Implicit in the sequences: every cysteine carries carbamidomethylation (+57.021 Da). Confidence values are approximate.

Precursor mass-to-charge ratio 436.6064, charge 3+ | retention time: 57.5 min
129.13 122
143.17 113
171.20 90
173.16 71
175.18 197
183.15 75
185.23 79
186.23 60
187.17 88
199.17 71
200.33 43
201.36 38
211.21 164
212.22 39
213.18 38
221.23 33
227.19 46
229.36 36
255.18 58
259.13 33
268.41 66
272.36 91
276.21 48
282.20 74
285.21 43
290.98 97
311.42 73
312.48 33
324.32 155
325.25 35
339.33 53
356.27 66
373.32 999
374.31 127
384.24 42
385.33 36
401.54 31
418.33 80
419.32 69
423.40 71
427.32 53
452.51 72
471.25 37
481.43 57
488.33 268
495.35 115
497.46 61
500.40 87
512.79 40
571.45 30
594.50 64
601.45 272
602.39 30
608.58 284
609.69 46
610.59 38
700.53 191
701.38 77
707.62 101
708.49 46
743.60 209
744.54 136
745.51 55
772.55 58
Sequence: VGKPLIVLDPTR
Match probability: 99%
PTMs: none
Formula: C60H106N16O16
Monoisotopic mass: 1306.7973 Da
Precursor error: +0.1 ppm
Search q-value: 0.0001
Protein match: MurNAc-LAA domain-containing protein (DR_1469, Q9RUC0)
Location: 256-267
Ions assigned:
- a2, 129.13
- b3^2, 143.17
- y1, 175.18
- y3^2, 187.17
- y2, 276.21
- b3, 285.21
- y3-17, 356.27
- y3, 373.32
- y3 isotope, 374.31
- y4, 488.33
- b5, 495.35
- y5, 601.45
- y5 isotope, 602.39
- b6, 608.58
- b6 isotope, 609.69
- y6, 700.53
- y6 isotope, 701.38
- b7, 707.62
- b7 isotope, 708.49

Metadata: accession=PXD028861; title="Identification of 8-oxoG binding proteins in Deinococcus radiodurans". Taxon: Deinococcus radiodurans R1 = ATCC 13939 = DSM 20539. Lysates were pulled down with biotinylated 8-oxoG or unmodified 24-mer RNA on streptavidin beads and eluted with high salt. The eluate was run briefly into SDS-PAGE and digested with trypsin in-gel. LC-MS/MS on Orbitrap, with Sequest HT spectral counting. Sample conditions: strain: R1 (ATCC 13939); material: whole-cell lysate; genotype: wild type; treatment: 8-oxoG-modified RNA bait; medium: TGY; time: harvested at OD600 0.8; extract: RNA affinity pull-down eluate. Proteins were digested with trypsin. Fragmented by HCD. The fragment scans are low resolution (about ±0.5 m/z).